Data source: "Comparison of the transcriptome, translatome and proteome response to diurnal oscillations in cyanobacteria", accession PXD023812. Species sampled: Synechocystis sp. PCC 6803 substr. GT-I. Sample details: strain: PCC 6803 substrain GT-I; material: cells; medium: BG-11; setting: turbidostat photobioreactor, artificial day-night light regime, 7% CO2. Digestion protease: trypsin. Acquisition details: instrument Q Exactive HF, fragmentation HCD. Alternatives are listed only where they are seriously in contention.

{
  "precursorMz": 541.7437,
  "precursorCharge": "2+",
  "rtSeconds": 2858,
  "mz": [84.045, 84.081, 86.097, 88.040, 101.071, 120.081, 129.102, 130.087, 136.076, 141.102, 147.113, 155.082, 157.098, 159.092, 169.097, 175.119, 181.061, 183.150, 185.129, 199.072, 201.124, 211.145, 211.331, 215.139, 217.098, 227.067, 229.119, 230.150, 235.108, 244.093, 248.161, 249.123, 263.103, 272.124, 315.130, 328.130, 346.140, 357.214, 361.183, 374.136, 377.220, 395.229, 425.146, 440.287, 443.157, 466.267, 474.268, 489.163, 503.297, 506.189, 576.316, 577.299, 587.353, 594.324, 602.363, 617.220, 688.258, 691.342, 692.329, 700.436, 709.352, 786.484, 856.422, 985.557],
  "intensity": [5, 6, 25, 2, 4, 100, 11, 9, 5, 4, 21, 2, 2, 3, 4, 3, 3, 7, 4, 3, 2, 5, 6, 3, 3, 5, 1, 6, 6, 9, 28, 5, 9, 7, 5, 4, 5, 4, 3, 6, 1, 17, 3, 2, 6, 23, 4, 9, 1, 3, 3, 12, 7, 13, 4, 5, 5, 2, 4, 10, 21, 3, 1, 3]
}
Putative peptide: (-17.03)-QDFDQAFTK, probability 99%
PTMs: cyclisation to pyroglutamate on the N-terminus
Precursor error: +1.1 ppm
Bond coverage: 7 of 8
From protein: Glutamyl-tRNA(Gln) amidotransferase subunit A (gatA, P73558)
Position in protein: 382-390
Neutral mass: 1081.473 Da
Order not shown by the fragments: Q1-D2
Annotated peaks: 84.045: a1 | 84.081: imm. K-NH3 | 88.040: imm. D | 101.071: imm. Q | 120.081: imm. F | 129.102: y1-H2O | 130.087: y1-NH3 | 147.113: y1 | 199.072: a2 | 227.067: b2 | 230.150: y2-H2O | 235.108: internal-DF-CO | 244.093: internal-DQ | 248.161: y2 | 249.123: internal-FT | 263.103: internal-DF | 315.130: internal-DQA | 346.140: a3 | 374.136: b3 | 377.220: y3-H2O | 395.229: y3 | 466.267: y4 | 489.163: b4 | 506.189: internal-DFDQ | 576.316: y5-H2O | 577.299: y5-NH3 | 594.324: y5 | 617.220: b5 | 688.258: b6 | 691.342: y6-H2O | 692.329: y6-NH3 | 709.352: y6 | 856.422: y7